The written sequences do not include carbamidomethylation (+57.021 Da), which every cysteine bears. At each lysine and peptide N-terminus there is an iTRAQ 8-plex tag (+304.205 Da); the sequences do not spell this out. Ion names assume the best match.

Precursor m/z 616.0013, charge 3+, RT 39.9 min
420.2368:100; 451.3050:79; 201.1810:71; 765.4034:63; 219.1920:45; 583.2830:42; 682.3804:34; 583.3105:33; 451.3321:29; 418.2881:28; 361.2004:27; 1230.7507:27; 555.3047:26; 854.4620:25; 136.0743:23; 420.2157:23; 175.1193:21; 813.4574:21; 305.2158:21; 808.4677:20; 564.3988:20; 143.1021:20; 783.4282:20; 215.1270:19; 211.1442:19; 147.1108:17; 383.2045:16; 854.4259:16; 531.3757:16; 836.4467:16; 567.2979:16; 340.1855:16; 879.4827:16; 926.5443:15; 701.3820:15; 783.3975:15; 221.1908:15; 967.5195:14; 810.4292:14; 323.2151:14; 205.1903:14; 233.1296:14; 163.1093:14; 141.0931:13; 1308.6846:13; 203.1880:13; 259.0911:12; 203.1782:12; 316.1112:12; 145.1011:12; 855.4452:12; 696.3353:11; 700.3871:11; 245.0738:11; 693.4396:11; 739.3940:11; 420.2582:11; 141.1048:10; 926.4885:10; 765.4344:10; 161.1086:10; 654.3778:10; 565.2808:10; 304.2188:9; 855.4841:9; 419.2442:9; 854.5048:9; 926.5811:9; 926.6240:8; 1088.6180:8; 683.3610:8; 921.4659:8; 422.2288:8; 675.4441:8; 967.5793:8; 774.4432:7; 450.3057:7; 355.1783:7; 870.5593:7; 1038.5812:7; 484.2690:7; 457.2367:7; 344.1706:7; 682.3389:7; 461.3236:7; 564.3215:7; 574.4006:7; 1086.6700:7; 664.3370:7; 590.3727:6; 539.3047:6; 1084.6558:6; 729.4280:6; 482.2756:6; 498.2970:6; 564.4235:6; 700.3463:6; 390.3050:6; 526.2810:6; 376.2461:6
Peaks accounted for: 451.3050 is y1 +K, 564.3988 is y2 +L, 693.4396 is y3 +E, 808.4677 is y4 +D, 879.4827 is y5 +A, 420.2368 is b1 +D, 583.3105 is b2 +Y, 682.3804 is b3 +V, 783.4282 is b4 +T, 854.4620 is b5 +A, 967.5195 is b6 +I, 1038.5812 is b7 +A, 675.4441 is y3-H2O, 565.2808 is b2-H2O, 664.3370 is b3-H2O, 765.4034 is b4-H2O, 836.4467 is b5-H2O, 555.3047 is a2, 654.3778 is a3, 316.1112 is int ADE, 136.0743 is immonium Y, 305.2158 is whole tag
Candidates:
  DYVTAIADELK (confidence 99%)
PTMs: only the fixed ones
Formula: C69[13C]14H136N18[15N]2O26
Theoretical neutral mass: 1845.0345 Da
Precursor error: -28.4 ppm
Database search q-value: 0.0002
Taxon: Arachis hypogaea
Neutral mass: 1844.982 Da

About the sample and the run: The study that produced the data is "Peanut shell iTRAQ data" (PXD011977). Taxonomy: Arachis hypogaea. The sample: run type: fraction series; material: shell; extract: high-pH reversed-phase peptide fraction; itraq channels: mixed treatment conditions. Cleaved with trypsin. Instrument for these spectra: TripleTOF 5600.